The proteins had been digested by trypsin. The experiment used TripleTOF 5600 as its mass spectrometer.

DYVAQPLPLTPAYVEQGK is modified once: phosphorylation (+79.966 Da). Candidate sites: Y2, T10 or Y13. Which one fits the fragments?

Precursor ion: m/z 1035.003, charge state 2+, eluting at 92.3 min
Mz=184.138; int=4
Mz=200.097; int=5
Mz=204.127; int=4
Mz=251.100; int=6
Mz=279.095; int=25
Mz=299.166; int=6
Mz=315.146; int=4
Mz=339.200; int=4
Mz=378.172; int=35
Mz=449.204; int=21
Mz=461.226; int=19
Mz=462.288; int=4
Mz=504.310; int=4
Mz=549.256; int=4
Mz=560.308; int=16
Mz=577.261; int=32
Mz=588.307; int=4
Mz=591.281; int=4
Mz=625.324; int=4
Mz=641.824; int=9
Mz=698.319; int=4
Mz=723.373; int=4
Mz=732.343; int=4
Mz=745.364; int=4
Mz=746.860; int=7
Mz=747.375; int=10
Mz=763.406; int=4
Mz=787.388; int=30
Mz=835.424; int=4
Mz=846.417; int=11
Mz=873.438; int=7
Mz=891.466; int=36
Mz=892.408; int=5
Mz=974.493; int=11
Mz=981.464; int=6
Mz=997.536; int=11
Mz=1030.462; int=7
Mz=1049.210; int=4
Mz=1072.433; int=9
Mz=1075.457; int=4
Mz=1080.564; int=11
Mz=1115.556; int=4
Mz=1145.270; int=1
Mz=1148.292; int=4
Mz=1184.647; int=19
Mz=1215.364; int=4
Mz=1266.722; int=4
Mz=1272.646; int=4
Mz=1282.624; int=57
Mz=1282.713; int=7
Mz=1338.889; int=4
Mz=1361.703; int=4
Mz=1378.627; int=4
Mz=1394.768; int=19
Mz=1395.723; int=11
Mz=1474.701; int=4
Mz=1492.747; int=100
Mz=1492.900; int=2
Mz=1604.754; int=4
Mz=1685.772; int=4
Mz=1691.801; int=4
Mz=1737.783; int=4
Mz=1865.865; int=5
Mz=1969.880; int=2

Site: T10. Peptide: DYVAQPLPLT(+79.97)PAYVEQGK. The observation of y6 at 723.373 and y8 at 891.466 is consistent with T10 and inconsistent with Y13. Evidence: b3 at 378.172, y11 at 1282.624 and y13 at 1492.747. Fits T10. Does not fit Y2.

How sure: confident, 99%
Interpreted peaks: 251.100 -> a2; 279.095 -> b2; 378.172 -> b3; 449.204 -> b4; 560.308 -> y5; 577.261 -> b5; 723.373 -> y6; 787.388 -> b7; 846.417 -> y15++; 873.438 -> y8-H2O; 891.466 -> y8; 974.493 -> y9-H3PO4; 997.536 -> b9; 1080.564 -> b10-H3PO4; 1184.647 -> y11-H3PO4; 1282.624 -> y11; 1394.768 -> y13-H3PO4; 1492.747 -> y13; 1737.783 -> b15; 1865.865 -> b16